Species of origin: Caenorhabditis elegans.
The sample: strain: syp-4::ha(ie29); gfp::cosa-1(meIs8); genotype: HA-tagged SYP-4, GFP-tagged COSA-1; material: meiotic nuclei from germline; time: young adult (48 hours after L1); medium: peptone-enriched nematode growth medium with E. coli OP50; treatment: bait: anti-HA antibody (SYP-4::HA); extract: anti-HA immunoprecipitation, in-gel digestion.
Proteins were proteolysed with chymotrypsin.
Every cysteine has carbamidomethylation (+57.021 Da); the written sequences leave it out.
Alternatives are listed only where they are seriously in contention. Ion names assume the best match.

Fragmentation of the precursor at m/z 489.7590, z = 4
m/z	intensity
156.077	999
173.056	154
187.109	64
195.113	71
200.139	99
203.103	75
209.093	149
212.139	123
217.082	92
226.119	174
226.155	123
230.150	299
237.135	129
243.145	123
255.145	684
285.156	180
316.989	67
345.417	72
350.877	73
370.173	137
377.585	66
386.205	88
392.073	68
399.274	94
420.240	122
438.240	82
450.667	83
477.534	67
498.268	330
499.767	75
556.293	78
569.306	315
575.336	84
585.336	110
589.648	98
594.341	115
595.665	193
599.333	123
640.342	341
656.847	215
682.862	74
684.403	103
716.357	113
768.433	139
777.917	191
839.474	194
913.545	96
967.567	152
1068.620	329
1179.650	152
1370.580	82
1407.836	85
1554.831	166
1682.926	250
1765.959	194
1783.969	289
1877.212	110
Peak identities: y1 +H = 156.08, y2 +V = 255.15, y3 +D = 370.17, y4 +K = 498.27, y5 +A = 569.31, y5^2 = 285.16, y6 +A = 640.34, y7 +K = 768.43, y8 +A = 839.47, y8^2 = 420.24, y9 +K = 967.57, y10 +T = 1068.62, y11^2 +E = 599.33, y12^2 +D = 656.85, y14 +NK = 1554.83, y14^2 = 777.92, y15 +K = 1682.93, y16 +T = 1783.97, b2 +GD = 173.06, y2-18 = 237.14, y11-18 = 1179.65, y16-18 = 1765.96, internal-KA = 200.14, internal-TK-18 = 212.14, internal-DT = 217.08, internal-TK = 230.15, internal-KN = 243.15, internal-AAKD = 386.21, internal-KAKA = 399.27
Plausible peptides:
1) GDTKNKDETKAKAAKDVH - 0.99
Modifications: none
Formula: C81H138N26O30
Precursor mass error: -0.2 ppm
From protein: Mitochondrial carrier (mtch-1, H2KYJ5)
Order not fixed by the main ion series: G1-D2, N5-K6